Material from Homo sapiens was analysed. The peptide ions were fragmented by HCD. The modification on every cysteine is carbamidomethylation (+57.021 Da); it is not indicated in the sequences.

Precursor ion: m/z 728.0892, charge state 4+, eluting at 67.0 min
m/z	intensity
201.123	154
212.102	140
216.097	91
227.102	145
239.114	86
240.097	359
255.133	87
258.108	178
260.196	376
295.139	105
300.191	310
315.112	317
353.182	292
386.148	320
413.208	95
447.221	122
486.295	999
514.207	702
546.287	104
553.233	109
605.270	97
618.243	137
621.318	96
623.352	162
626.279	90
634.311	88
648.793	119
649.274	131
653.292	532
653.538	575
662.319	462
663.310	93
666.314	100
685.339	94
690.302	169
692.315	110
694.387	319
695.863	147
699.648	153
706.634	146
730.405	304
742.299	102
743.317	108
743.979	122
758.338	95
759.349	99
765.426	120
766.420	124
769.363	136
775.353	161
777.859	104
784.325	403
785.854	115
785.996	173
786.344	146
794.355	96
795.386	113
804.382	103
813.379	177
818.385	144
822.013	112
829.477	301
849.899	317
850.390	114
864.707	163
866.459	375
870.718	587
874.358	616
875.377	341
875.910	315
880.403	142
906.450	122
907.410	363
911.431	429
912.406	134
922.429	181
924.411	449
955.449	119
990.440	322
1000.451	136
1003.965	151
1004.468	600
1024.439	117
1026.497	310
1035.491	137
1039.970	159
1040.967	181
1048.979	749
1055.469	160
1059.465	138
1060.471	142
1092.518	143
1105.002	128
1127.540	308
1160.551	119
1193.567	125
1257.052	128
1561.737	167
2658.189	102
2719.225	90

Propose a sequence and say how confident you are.
SVLPGCAQPWN[Deamidated]HGETFTCTAAHPELK
Posterior probability: 99%

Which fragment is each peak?
260.196 -> y2+; 300.191 -> b3+; 315.112 -> internal-PGC; 386.148 -> internal-PGCA; 486.295 -> y4+; 514.207 -> internal-PGCAQ; 605.270 -> y16+++; 623.352 -> y5+; 653.292 -> y23++++; 653.538 -> y23++++ isotope; 685.339 -> b7+; 694.387 -> y6+; 699.648 -> y18+++; 765.426 -> y7+; 795.386 -> b8-H2O+; 813.379 -> b8+; 849.899 -> y15++; 866.459 -> y8+; 870.718 -> y23+++; 907.410 -> y16++; 1000.451 -> y17++; 1026.497 -> y9+; 1039.970 -> y18-H2O++; 1048.979 -> y18++; 1127.540 -> y10+; 1257.052 -> y22++; 1561.737 -> y14+